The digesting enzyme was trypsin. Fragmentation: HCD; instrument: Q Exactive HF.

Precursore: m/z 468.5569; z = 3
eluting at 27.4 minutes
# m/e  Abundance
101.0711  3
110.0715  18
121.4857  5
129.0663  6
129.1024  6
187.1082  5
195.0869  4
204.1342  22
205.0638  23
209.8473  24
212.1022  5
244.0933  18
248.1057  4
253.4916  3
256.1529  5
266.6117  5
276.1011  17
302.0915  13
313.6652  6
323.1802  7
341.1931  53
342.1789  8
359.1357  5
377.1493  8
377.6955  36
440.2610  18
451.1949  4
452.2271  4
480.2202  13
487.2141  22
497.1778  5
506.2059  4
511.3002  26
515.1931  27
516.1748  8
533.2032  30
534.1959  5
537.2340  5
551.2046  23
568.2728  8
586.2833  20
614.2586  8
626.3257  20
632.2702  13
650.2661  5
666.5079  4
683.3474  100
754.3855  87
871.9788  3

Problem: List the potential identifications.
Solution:
  M[+15.9949]GATSSVAGDAVHGK | 0.99

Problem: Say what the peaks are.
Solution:
101.0711,int(GA-CO)
110.0715,imm H
129.0663,int(GA)
129.1024,y1-H2O
187.1082,y2-NH3
195.0869,int(HG)
204.1342,y2
205.0638,b2
212.1022,b3-CH4SO
244.0933,int(AGD)
248.1057,a3
256.1529,y5 2+
276.1011,b3
313.6652,y6 2+
323.1802,y3-H2O
341.1931,y3
342.1789,y7 2+
359.1357,b4-H2O
377.1493,b4
377.6955,y8 2+
440.2610,y4
487.2141,b6-CH4SO
511.3002,y5
533.2032,b6-H2O
586.2833,b7-CH4SO
626.3257,y6
632.2702,b7-H2O
683.3474,y7
754.3855,y8